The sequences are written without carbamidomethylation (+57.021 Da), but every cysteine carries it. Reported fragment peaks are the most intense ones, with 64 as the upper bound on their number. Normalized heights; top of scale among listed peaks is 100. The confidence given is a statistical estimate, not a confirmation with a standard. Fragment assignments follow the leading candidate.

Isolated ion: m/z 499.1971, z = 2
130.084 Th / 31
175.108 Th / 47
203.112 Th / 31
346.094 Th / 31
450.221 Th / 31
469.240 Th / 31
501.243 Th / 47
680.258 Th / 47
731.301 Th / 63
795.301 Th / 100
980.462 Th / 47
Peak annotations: 450.22 y4, 680.26 y6, 795.30 y7, 501.24 y5-64, 731.30 y7-64, 175.11 a2
Putative IDs:
#1 TTDDDM[Oxidation]AGR (confidence 90%)
Elemental formula: C36H60N12O19S
Theoretical neutral mass: 996.3818 Da
Precursor error: -2.2 ppm
Bonds covered: 3 of 8
Residues the ladder does not order: M6-R9

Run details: The sample: organism: Mycobacterium bovis BCG; medium: Sauton medium; extract: SDS-PAGE gel band, in-gel trypsin digest. Digestion of the proteins employed trypsin. Acquisition was done on TripleTOF 5600.